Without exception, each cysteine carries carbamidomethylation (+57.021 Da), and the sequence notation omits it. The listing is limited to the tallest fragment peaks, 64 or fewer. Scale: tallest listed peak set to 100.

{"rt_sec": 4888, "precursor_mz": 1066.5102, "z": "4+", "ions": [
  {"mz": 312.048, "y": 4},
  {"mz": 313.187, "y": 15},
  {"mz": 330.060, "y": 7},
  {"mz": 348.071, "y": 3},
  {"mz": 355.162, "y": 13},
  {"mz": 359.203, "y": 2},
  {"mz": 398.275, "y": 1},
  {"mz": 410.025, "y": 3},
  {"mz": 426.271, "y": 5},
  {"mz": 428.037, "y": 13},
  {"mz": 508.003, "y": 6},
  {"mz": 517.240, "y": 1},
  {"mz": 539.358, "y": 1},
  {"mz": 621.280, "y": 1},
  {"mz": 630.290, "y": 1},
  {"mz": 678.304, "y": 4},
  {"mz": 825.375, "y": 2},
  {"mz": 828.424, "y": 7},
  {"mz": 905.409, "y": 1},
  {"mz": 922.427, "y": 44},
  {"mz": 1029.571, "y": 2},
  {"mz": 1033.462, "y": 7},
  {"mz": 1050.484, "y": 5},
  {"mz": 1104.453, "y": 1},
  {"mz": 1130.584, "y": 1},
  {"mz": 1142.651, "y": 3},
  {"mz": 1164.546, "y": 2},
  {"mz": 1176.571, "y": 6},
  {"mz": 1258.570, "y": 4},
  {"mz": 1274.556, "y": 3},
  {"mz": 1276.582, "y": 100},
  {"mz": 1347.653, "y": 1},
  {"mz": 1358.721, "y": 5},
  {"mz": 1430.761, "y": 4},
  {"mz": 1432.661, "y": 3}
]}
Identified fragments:
y5	621.280
y6 +G	678.304
y7 +F	825.375
y8 +P	922.427
y9 +Q	1050.484
y11 +PE	1276.582
y13 +GV	1432.661
b3 +IQA	313.187
b4 +I	426.271
b5 +L	539.358
y8-NH3	905.409
y9-NH3	1033.462
y11-H2O	1258.570
b21-H2O²⁺	1164.546
a4	398.275
int. PEQ	355.162
ID: IQAILQAFDEIFGEGSCHIESVAVESGVPEQPFGSEETR
Estimated confidence: 90%
Mods: only the fixed ones
Formula: C186H284N48O65S
Monoisotopic mass: 4262.0114 Da
Explained intensity: 74%
Stretches of unproven order: I1-A3, Q6-S26, G27-V28, P29-E30, S35-R39

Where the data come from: Peptides were produced with trypsin as the protease.